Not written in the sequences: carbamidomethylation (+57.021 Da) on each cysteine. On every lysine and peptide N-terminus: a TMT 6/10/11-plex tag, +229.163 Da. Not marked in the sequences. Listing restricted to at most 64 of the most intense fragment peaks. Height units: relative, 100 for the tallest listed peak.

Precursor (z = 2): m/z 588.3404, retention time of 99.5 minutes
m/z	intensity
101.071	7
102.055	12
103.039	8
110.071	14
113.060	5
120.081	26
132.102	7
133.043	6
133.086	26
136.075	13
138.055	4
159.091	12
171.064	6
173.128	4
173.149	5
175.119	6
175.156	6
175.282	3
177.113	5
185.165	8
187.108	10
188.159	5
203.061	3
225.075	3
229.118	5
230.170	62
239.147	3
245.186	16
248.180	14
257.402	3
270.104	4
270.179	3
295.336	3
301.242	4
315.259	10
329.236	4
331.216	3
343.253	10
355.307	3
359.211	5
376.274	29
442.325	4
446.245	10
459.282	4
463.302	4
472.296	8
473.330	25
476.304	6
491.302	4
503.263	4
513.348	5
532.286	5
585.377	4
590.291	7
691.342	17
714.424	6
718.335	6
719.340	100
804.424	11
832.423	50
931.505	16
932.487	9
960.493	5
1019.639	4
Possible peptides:
1. TDGSEIVLL, probability 0.99
Mods: only the fixed ones
Molecular formula: C49[13C]4H91N10[15N]O18
Bonds covered: 7 of 8
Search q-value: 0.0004
Specificity: one end was not made by the enzyme
Matched peaks: 132.102 y1, 245.186 y2, 331.216 b1, 446.245 b2, 503.263 b3, 719.340 b5, 832.423 b6, 691.342 a5, 804.424 a6, 102.055 immonium E, 230.170 whole tag

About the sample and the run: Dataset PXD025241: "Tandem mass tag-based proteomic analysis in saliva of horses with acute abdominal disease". Organism of origin: Equus caballus. Sample details: material: saliva; mixed conditions: acute abdominal disease and healthy horses with pooled internal standard. For digestion, trypsin was used. Instrument | Q Exactive Plus.